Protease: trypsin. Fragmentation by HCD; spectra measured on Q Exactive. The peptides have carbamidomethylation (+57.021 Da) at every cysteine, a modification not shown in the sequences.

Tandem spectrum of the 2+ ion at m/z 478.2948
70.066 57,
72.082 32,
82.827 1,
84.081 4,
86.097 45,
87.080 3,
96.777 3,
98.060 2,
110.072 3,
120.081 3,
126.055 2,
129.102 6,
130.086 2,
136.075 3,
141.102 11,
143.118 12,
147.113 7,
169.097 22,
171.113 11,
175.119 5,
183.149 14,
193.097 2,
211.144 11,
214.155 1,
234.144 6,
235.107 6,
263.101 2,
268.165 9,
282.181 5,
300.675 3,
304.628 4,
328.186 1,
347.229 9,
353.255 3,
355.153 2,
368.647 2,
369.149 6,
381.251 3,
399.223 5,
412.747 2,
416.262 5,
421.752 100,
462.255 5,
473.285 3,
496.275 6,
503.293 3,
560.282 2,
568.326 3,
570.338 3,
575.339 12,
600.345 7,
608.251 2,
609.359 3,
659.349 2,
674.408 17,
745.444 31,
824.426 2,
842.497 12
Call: LPAVIDLSK (0.99)
Molecular formula: C44H78N10O13; Monoisotopic mass: 954.5750 Da; Error: +0.1 ppm; Intensity explained: 85%; Bond coverage: 8 of 8; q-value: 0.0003; Measured neutral mass: 954.575 Da
Explained peaks: y8++ at 421.752 | Imm-P at 70.066 | Imm-L/I at 86.097 | Imm-V at 72.082 | y7 at 745.444 | int. PA at 169.097 | y6 at 674.408 | a2 at 183.149 | int. AV-CO at 143.118 | y8 at 842.497 | y5 at 575.339 | b2 at 211.144 | int. PA-CO at 141.102 | int. AV at 171.113 | y3 at 347.229 | int. PAV at 268.165 | y1 at 147.113 | y1-H2O at 129.102 | y2 at 234.144 | int. PAVID at 496.275 | y4 at 462.255 | int. AVID at 399.223 | b3 at 282.181 | Imm-K-NH3 at 84.081 | a4 at 353.255 | b6 at 609.359 | b4 at 381.251 | y1-NH3 at 130.086 | y8-H2O++ at 412.747 | int. VID at 328.186